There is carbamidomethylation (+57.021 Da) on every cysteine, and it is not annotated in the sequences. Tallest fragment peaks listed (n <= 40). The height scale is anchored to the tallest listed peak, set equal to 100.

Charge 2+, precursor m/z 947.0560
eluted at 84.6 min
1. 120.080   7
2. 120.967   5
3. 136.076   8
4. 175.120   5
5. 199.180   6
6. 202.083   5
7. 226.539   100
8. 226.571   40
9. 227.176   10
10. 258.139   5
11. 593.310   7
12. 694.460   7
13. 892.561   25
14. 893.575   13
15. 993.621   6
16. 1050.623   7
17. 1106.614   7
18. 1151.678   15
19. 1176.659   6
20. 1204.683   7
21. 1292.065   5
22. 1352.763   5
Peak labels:
mz,ion
175.120,y1 +R
694.460,y6
892.561,y8 +PT
993.621,y9 +T
1050.623,y10 +G
1151.678,y11 +T
227.176,b2 +II
199.180,a2
Plausible peptides:
- IILSDSITGTPTPPLVIR, probability 90%
Monoisotopic mass: 1892.0983 Da; Precursor error: -0.4 ppm; Backbone bonds with an ion: 7 of 17; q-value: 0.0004; Protein match: Beta-trefoil DNA-binding domain-containing protein (FOMPIDRAFT_1141437, S8EFX7); Protein positions: 364-381; Neutral mass: 1892.097 Da

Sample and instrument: The sample under study is from Fomitopsis pinicola. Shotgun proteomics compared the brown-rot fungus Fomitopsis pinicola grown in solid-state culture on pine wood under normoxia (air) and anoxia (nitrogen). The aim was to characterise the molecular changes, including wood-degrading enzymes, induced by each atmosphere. Enzymatic digestion was performed using trypsin. Note that the instrument was Orbitrap Exploris 480.